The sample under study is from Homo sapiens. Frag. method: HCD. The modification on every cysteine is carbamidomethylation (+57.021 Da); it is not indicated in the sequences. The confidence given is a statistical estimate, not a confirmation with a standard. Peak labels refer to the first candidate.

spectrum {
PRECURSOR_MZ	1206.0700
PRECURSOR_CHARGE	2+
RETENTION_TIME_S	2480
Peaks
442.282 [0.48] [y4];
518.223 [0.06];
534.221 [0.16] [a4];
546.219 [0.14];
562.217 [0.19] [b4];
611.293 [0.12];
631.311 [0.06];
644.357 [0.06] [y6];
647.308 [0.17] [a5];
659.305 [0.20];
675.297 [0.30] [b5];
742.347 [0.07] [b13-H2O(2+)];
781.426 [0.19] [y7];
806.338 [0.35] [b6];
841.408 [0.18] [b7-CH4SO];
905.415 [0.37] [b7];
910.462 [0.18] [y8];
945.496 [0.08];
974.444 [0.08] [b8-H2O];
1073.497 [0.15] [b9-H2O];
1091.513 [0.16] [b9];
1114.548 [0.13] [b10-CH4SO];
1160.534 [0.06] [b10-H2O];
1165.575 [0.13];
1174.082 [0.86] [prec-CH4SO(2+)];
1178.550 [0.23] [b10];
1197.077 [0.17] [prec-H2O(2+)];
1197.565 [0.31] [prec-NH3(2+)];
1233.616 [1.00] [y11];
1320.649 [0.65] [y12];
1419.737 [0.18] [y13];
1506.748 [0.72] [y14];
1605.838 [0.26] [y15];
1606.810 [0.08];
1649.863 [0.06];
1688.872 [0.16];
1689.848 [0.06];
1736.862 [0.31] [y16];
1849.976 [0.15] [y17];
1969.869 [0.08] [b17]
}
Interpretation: YM(ox)NHIMVSVSPPEEHAMPIGR, very high
Mods: oxidation on M2 | Formula: C104H163N29O31S3 | Theoretical neutral mass: 2410.1232 Da | Precursor mass error: +0.9 ppm | Backbone bonds with an ion: 11 of 20 | From protein: Transcription factor ETV6 (ETV6, P41212)